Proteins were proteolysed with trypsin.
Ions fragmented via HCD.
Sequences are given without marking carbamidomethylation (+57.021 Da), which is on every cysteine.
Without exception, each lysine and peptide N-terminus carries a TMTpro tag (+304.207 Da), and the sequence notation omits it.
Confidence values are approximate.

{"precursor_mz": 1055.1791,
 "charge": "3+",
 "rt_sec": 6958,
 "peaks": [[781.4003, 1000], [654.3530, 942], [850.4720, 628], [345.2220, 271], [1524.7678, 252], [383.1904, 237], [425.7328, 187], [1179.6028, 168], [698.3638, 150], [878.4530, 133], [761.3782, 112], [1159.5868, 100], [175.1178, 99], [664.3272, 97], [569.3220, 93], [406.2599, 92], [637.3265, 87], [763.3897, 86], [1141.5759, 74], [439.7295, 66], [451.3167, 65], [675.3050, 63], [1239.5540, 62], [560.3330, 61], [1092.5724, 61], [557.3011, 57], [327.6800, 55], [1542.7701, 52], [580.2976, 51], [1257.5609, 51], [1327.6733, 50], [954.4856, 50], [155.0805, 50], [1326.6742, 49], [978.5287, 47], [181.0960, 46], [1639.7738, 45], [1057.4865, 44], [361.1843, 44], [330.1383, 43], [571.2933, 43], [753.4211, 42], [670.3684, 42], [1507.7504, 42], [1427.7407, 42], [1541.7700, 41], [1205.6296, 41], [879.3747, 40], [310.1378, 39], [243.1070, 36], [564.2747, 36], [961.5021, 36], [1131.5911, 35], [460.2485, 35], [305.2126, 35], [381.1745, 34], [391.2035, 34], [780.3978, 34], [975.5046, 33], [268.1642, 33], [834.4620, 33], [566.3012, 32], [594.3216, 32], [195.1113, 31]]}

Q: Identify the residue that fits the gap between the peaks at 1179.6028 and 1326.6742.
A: For a gap of 147.0714, the match is phenylalanine (F), with residue mass 147.0684.

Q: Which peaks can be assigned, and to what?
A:
ion	m/z
y1	175.12
y3	345.22
y4	460.25
y5	557.30
y6	654.35
y6^2+	327.68
y7	753.42
y8	850.47
y9	978.53
y10	1092.57
y11	1179.60
y12	1326.67
y14	1524.77
b1	406.26
b2	569.32
b3	698.36
b4	879.37
b8	1257.56
y6-NH3	637.33
y9-NH3	961.50
y14-NH3	1507.75
b4-H3PO4	781.40
b5-H3PO4	878.45
b6-H3PO4	975.50
b8-H3PO4	1159.59
b8-H2O	1239.55
b12-H3PO4	1541.77
a3	670.37
internal-PG	155.08
internal-PP	195.11
internal-NQ	243.11
internal-PGL	268.16
internal-PPD	310.14
internal-SNQ	330.14
internal-PPDA	381.17
internal-PGLD	383.19
internal-PTFSNQ	675.31
intact tag	305.21
y12 13C	1327.67
b12-H3PO4 13C	1542.77

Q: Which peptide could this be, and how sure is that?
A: TYET(+79.97)PPPSPGLDPTFSNQPVPPDAVR - very high

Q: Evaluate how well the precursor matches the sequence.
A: Calculated m/z: 1055.1818; error: -2.6 ppm.

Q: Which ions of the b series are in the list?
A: b1, b2, b3, b4 and b8.

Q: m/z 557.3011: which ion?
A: m/z 557.3011 is identified as y5, representing the last 5 residues (PDAVR), charge 1+.

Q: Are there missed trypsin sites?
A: Missed sites: 0.